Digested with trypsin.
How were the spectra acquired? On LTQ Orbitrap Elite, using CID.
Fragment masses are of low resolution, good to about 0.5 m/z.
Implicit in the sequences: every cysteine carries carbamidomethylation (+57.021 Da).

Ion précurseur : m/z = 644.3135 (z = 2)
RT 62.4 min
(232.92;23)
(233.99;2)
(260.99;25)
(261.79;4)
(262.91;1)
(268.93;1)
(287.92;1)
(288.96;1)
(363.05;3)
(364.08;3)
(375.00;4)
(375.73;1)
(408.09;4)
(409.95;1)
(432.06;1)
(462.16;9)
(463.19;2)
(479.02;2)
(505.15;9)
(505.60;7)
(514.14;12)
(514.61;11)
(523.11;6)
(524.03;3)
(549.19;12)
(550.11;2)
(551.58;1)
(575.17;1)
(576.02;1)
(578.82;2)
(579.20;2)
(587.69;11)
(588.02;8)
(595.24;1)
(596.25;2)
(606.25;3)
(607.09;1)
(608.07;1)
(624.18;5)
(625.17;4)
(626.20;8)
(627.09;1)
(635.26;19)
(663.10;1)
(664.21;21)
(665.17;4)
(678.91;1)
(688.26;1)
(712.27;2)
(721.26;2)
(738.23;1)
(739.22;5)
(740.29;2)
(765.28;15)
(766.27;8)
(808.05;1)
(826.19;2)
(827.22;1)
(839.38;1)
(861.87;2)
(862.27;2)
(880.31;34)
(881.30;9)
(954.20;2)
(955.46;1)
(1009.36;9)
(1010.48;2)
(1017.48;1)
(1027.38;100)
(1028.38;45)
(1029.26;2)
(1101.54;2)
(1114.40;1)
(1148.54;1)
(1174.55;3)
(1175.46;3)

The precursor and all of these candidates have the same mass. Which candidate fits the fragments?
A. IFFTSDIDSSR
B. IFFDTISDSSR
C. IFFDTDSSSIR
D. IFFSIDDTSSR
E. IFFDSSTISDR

C, IFFDTDSSSIR. Looking at matched b and y ions, we get 10 for A, 13 for B, 17 for C, 9 for D and 9 for E.

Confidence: 99%
Annotation:
375.00: y3
462.16: y4
549.19: y5
664.21: y6
765.28: y7
880.31: y8
1027.38: y9
514.14: y9(2+)
1174.55: y10
587.69: y10(2+)
260.99: b2
408.09: b3
523.11: b4
624.18: b5
739.22: b6
826.19: b7
862.27: y8-H2O
1009.36: y9-H2O
505.15: b4-H2O
606.25: b5-H2O
232.92: a2
635.26: prec-H2O(2+)
463.19: y4 M+1
524.03: b4 M+1
550.11: y5 M+1
607.09: b5-H2O M+1
665.17: y6 M+1
740.29: b6 M+1
766.27: y7 M+1
827.22: b7 M+1
881.30: y8 M+1
1010.48: y9-H2O M+1
1028.38: y9 M+1
1175.46: y10 M+1